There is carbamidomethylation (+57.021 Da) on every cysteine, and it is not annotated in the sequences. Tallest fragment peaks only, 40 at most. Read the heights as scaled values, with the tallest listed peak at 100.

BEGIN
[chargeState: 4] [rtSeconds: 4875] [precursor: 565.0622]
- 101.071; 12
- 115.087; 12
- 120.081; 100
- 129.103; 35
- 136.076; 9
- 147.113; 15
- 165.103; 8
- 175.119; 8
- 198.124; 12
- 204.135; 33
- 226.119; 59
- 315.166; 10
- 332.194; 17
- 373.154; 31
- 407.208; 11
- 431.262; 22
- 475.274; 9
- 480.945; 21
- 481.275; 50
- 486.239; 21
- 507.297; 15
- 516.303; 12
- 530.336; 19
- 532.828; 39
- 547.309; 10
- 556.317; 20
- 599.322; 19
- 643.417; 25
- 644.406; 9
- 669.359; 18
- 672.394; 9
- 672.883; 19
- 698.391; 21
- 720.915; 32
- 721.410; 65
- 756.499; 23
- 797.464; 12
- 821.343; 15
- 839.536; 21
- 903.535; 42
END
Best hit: QVQELAFPGSAQ(deam)DVERLLKK
Chance of being right: 40%
Other contenders: QVQELAFPGSAQDVER(cit)LLKK [5%]; something else [55%]
Neutral mass: 2256.220 Da
Ion assignments for the first candidate: 101.071 is a(1), 120.081 is imm(F), 129.103 is y(1)-18, 147.113 is y(1), 481.275 is y(13)^3, 669.359 is b(6), 672.883 is y(12)^2, 721.410 is y(13)^2

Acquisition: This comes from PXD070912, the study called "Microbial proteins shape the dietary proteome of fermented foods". The sample: material: tempeh; extract: SDS lysate, S-Trap tryptic peptides. Proteolysis: trypsin. Spectra were acquired by HCD fragmentation; the instrument was Orbitrap Exploris 480.